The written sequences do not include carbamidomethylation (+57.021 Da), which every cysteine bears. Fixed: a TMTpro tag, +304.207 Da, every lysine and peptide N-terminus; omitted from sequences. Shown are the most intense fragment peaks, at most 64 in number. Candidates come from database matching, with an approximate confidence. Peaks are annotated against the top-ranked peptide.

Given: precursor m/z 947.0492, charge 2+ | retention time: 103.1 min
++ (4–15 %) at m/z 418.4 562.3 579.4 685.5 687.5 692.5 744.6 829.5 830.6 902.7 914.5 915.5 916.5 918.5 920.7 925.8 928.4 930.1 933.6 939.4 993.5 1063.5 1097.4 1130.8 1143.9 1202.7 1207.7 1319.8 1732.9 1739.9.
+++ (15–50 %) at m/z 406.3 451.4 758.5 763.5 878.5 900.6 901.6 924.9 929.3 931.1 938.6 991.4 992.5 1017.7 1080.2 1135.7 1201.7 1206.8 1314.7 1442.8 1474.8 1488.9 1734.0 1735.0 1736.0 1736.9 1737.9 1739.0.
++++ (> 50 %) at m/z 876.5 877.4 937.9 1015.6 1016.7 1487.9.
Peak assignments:
y(1): 451.4
y(2): 579.4
y(3): 692.5
y(4): 763.5
y(7): 1135.7
y(8): 1206.8
y(9): 1319.8
y(11): 1487.9
y(11)(2+): 744.6
b(1): 406.3
b(4): 687.5
b(5): 758.5
b(9): 1201.7
b(10): 1314.7
b(11): 1442.8
y(2)-17: 562.3
precursor-18(2+): 937.9
b(9) 13C: 1202.7
y(8) 13C: 1207.7
y(11) 13C: 1488.9
Suggested sequence: TPALANEEALQK
P(correct): 99%
Mods: only the fixed ones
Molecular formula: C71[13C]14H143N17[15N]4O26
Theoretical neutral mass: 1892.0864 Da
Matched intensity: 29%
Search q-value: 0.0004
From protein: Mitochondrial fission regulator 1 (MTFR1, Q15390)
Position in protein: 132-143
Species: Homo sapiens
Residues whose order the peaks leave open: P2-A3, N6-E8

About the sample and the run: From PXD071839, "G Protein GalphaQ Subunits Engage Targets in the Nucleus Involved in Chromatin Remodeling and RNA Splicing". Derived from Homo sapiens. Sample details: strain: HEK293A; material: cells; extract: streptavidin pulldown of biotinylated proteins; multiplexed conditions: Galphaq(Q209L)-TurboID, Galphaq(wild type)-TurboID, TurboID-CaaX control. Digested with trypsin. Instrument: Orbitrap Fusion (fragmentation by CID). Fragment tolerance: 0.5 m/z.